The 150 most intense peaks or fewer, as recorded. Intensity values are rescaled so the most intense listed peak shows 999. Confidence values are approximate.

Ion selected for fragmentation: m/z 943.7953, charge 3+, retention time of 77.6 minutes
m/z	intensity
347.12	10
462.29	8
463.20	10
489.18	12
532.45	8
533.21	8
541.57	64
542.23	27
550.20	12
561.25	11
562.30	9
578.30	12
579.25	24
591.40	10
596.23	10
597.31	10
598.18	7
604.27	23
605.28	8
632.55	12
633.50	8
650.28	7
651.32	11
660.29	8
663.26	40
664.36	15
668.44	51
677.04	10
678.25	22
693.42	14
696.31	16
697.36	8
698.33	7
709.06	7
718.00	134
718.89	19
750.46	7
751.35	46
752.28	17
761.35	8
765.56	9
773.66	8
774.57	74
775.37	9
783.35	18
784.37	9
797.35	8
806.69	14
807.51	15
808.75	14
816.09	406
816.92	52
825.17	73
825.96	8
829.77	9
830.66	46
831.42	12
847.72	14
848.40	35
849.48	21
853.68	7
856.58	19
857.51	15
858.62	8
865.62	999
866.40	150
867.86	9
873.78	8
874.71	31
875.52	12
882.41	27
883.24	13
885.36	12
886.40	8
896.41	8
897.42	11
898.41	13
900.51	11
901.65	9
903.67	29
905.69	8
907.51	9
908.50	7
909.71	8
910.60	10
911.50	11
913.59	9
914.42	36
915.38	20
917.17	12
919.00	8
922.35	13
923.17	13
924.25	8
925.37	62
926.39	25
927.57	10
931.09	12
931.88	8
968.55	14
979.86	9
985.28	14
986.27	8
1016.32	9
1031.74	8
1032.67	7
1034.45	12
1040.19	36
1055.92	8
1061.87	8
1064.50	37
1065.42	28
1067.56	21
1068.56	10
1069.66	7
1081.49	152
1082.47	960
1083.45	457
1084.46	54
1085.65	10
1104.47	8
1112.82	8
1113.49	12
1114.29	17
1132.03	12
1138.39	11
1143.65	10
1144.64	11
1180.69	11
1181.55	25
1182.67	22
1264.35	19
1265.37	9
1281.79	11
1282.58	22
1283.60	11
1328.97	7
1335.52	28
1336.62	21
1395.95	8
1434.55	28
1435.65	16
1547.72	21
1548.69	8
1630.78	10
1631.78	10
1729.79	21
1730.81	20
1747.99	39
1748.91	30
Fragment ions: {"604.27": "y(5)", "751.35": "y(6) +F", "914.42": "y(7) +Y", "1082.47": "y(9) +PA", "1181.55": "y(10) +V", "1282.58": "y(11) +T", "663.26": "b(6)", "848.40": "b(8) +GQ", "668.44": "b(13) 2+", "1434.55": "b(14) +V", "718.00": "b(14) 2+", "1547.72": "b(15) +I", "825.17": "b(16) 2+ +T", "1747.99": "b(17) +V", "874.71": "b(17) 2+", "1040.19": "b(20) 2+ +PAY", "1064.50": "y(9)-H2O", "816.09": "b(16)-H2O 2+", "1729.79": "b(17)-H2O", "865.62": "b(17)-H2O 2+", "605.28": "y(5) iso1", "664.36": "b(6) iso1", "752.28": "y(6) iso1", "849.48": "b(8) iso1", "915.38": "y(7) iso1", "1065.42": "y(9)-H2O iso1", "1083.45": "y(9) iso1", "1182.67": "y(10) iso1", "1283.60": "y(11) iso1", "1435.65": "b(14) iso1", "1548.69": "b(15) iso1", "1730.81": "b(17)-H2O iso1", "1748.91": "b(17) iso1"}
Top candidate: AAEDYLGQSVTEAVITVPAYFN[+0.9840]DAQR
Certainty: 90%
Competing matches: AAEDYLGQSVTEAVITVPAYFNDAQ[+0.9840]R [5%]
Same sequence; the site is what is uncertain.
Calculated monoisotopic mass: 2828.3505 Da
Explained intensity: 66%
Bond coverage: 10 of 25
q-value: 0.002
Protein: Chaperone protein DnaK (dnaK, A0A7W7ZFR0)
Position in protein: 123-148
Order not shown by the fragments: A1-L6, G7-Q8, S9-A13, P18-A19, N22-R26

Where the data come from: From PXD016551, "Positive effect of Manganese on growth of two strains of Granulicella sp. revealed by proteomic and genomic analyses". The sample under study is from Granulicella sp. Conditions of this sample: strain: 5B5; genome: CP046444; material: cells (cytosolic protein extract); time: day 4 of growth; medium: PSYL5 medium. Enzymatic digestion was performed using trypsin. MS/MS on LTQ Orbitrap Velos, fragmentation by CID. Fragment m/z values are accurate only to about 0.5.